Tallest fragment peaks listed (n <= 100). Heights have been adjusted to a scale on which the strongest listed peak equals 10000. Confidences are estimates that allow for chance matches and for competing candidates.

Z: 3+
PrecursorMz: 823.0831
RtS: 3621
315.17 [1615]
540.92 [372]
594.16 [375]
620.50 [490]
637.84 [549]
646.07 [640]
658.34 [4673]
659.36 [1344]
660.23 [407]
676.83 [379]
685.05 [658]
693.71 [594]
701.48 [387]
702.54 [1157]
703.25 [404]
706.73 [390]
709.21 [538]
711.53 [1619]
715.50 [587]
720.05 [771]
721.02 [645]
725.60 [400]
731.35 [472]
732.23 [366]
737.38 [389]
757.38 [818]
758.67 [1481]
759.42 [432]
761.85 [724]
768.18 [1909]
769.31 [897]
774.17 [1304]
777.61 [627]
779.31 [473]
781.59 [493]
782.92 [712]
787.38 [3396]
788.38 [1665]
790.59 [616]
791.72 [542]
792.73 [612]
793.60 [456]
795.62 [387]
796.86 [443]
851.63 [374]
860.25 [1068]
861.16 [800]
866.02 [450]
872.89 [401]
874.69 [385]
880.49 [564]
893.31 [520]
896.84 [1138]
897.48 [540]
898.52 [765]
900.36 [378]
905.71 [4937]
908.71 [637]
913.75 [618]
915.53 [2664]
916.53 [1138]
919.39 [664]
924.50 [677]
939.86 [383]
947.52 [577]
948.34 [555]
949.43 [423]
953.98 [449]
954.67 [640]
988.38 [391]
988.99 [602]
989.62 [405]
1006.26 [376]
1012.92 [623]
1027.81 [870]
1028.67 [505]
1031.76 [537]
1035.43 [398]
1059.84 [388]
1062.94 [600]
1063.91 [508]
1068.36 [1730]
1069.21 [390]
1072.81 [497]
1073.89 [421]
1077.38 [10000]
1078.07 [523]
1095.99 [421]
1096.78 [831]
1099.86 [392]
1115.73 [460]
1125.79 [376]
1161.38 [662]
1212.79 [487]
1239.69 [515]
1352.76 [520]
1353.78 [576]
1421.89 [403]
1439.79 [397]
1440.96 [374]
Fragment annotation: 315.17 is y3 +PAK; 658.34 is y6 +PM[+15.9949]V; 787.38 is y7 +E; 915.53 is y8 +Q; 1239.69 is b12; 1352.76 is b13 +L; 1439.79 is b14 +S; 905.71 is b17^2+ +LQE; 1027.81 is b19^2+ +PM[+15.9949]; 1077.38 is b20^2+ +V; 702.54 is y19-H2O^3+; 711.53 is b14-H2O^2+; 768.18 is b15-H2O^2+; 896.84 is b17-H2O^2+ or b17-NH3^2+; 1068.36 is b20-H2O^2+ or b20-NH3^2+; 659.36 is y6 M+1; 788.38 is y7 M+1; 916.53 is y8 M+1; 1440.96 is b14 M+1
Match: DATGHVLLTDSELSLQEPM[+15.9949]VPAK
Est. probability: 0.99
Lower-ranked matches: -
Formula: C106H175N27O38S | Intensity explained: 48% | Bonds covered: 8 of 22 | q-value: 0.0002 | Measured neutral mass: 2466.227 Da

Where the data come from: Organisms in this study: Mus musculus and Rattus norvegicus. Recorded for this sample: material: brain membrane fraction; treatment: affinity purification with anti-NRX1A; method: Orbitrap Elite, CID top10. Proteolysis: trypsin. Peptide fragmentation: CID. Expect fragment mass errors of up to 0.5 m/z.